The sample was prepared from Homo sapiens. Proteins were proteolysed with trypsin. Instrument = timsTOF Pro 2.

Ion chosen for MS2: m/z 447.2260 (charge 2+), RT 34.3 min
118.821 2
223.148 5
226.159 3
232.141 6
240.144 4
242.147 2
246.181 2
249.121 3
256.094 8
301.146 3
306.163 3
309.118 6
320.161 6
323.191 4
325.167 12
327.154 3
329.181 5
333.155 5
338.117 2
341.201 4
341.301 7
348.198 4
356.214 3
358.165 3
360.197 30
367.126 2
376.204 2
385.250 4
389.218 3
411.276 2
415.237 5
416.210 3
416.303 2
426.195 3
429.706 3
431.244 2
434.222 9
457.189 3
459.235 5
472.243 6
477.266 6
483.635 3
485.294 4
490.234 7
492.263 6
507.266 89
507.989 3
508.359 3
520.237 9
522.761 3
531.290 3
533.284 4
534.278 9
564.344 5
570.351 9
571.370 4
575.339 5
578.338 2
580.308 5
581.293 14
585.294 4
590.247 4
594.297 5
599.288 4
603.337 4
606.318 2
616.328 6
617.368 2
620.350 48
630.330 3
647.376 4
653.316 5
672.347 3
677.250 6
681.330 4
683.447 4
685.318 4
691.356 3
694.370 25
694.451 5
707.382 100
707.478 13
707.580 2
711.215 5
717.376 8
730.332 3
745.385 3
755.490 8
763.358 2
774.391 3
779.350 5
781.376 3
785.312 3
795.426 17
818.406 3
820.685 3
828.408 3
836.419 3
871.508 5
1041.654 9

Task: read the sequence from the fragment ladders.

Precursor record: m/z 447.2260 | charge 2+ | neutral mass 892.437 Da.

y ions in order from the C-terminus, measured from water plus a proton (19.018):
y2 232.141: +213.123 = maybe G + R, or N + V; order not shown
y3 360.197: +128.056 = Q
y4 507.266: +147.069 = F
y5 620.350: +113.084 = L/I
y6 707.382: +87.032 = S
y7 836.419: +129.037 = E
Intact peptide (MH+) less the final y ion: 57.03 = G

That gives GESLFQ<213.123>; these steps do not settle the rest. Mass does not tell L from I, so L stands for either.

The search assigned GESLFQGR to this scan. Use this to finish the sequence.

213.123 = GR (calculated 213.123)
The whole peptide comes to 892.440 Da, against 892.437 measured.

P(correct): 0.99
Peak assignments: 707.38 y6+ | 507.27 y4+ | 620.35 y5+ | 360.20 y3+ | 256.09 b3-H2O+ | 490.23 y4-NH3+ | 232.14 y2+ | 333.16 FQG internal | 836.42 y7+ | 818.41 y7-H2O+ | 389.22 LFQ internal